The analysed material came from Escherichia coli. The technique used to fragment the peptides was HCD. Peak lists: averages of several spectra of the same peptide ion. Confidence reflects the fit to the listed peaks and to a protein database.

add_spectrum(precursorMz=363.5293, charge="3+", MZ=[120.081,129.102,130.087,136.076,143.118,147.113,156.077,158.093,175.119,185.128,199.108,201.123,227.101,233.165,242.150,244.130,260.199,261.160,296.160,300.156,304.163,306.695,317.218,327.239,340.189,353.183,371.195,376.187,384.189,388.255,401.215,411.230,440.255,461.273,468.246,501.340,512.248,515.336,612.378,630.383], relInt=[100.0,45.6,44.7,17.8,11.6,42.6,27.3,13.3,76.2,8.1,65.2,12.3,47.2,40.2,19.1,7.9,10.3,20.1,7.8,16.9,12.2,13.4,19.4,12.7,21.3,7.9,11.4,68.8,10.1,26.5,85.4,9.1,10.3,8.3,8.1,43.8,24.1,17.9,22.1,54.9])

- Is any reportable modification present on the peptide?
  No modifications to list.

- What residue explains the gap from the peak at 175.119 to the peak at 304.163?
  Between the peaks lies a gap of 129.044, matching glutamate (E), for which the residue mass is 129.043.

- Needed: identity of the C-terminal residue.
  Arginine, R.

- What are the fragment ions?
  175.12 y(1) | 304.16 y(2) | 401.22 y(3) | 261.16 b(2) | 376.19 b(3) | 158.09 y(1)-NH3 | 384.19 y(3)-NH3 | 512.25 y(4)-NH3 | 233.17 a(2) | 185.13 LA internal | 199.11 PE-CO internal | 227.10 PE internal | 300.16 DLA internal | 120.08 immonium F

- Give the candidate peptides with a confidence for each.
  FIDLAQPER - 0.99

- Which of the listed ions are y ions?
  y1, y2 and y3.

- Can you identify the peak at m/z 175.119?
  m/z 175.119 represents y(1), namely the last residue (R), charge 1+.

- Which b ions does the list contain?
  b2 and b3.

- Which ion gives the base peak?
  At m/z 120.081: immonium F, corresponding to the immonium ion of phenylalanine.